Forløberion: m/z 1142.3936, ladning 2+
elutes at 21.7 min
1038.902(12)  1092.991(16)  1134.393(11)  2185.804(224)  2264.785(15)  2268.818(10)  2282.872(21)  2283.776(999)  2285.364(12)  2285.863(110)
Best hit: [Acetyl]-S[Phospho]NGY[Phospho]EDHMAEDC[Carbamidomethyl]RGDIGR
Conf.: 60%
Precursor neutral mass: 2282.773 Da
Peaks accounted for: 2283.776 -> parent

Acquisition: Derived from Homo sapiens. Recorded for this sample: strain: HEK293T; material: cell lysate; extract: TiO2 phosphopeptide enrichment. For digestion, trypsin was used.